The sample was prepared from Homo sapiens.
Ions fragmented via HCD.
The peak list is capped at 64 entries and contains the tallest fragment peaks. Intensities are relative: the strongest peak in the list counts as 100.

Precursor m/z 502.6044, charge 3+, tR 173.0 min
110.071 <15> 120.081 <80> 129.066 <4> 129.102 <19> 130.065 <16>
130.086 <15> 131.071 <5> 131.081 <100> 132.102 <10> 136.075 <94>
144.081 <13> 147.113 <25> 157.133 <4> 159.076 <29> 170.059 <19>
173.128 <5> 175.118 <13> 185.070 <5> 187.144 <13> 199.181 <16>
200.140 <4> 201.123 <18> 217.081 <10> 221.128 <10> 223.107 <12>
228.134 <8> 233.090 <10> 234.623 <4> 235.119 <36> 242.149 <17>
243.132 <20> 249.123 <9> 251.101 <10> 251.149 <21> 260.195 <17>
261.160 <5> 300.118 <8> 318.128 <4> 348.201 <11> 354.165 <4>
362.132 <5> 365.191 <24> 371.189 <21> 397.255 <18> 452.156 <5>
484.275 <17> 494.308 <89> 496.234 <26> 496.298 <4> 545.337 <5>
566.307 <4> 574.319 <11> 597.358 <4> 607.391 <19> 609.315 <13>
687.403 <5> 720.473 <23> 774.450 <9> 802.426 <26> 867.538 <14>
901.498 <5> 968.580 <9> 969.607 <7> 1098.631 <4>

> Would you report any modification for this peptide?
No modifications to list.

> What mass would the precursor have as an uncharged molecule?
In daltons, 1504.791, from (m/z − 1.00728) × 3.

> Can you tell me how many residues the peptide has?
It contains 13 residues.

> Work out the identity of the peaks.
147.113: y1 +K, 260.195: y2 +L, 397.255: y3 +H, 494.308: y4 +P, 607.391: y5 +L, 720.473: y6 +L, 867.538: y7 +F, 968.580: y8 +T, 159.076: b2 +SA, 129.102: y1-H2O, 130.086: y1-NH3, 131.081: a2, 217.081: int(SE), 221.128: int(TF-CO), 223.107: int(YS-CO), 233.090: int(YS-H2O), 235.119: int(PH), 249.123: int(TF), 251.101: int(YS), 251.149: int(HL), 261.160: int(FL), 300.118: int(SET-H2O), 318.128: int(SET), 348.201: int(LPH), 110.071: imm(H), 120.081: imm(F), 136.075: imm(Y)

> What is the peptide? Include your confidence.
- SAYSETFLLPHLK [99%]

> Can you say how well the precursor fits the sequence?
Calc. m/z 502.6048, error -0.8 ppm.

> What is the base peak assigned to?
m/z 131.081 corresponds to a2, i.e. the first 2 residues (SA), charge 1+, minus CO.

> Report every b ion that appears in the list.
b2.

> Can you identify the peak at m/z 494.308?
The peak at m/z 494.308 is assigned to y4, which represents the last 4 residues (PHLK), charge 1+.